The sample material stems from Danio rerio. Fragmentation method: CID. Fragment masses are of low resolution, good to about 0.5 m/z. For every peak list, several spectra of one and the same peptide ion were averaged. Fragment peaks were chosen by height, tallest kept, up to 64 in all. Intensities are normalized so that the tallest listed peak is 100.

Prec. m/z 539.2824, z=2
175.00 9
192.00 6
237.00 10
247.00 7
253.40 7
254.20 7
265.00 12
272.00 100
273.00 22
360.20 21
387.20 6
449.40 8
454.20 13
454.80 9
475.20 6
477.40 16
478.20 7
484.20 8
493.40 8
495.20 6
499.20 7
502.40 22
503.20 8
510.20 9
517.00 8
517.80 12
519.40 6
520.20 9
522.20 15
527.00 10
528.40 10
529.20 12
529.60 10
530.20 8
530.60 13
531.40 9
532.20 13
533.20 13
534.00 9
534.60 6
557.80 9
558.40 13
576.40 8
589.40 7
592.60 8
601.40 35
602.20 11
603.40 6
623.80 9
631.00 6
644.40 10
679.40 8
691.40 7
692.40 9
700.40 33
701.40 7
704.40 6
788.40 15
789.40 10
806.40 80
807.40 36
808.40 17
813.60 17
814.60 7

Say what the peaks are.
175.00 is y1+; 254.20 is y2-H2O+; 265.00 is b2+; 272.00 is y2+; 360.20 is b3-H2O+; 387.20 is y3+; 477.40 is b4+; 478.20 is b4+ 13C; 484.20 is y4-H2O+; 502.40 is y4+; 503.20 is y4+ 13C; 530.60 is prec-H2O++; 558.40 is b5-H2O+; 576.40 is b5+; 601.40 is y5+; 691.40 is b6+; 700.40 is y6+; 701.40 is y6+ 13C; 788.40 is b7-H2O+; 789.40 is b7-H2O+ 13C; 806.40 is b7+; 807.40 is b7+ 13C; 813.60 is y7+; 814.60 is y7+ 13C

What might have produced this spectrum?
  YTIVVDDPR (almost certain, 99%)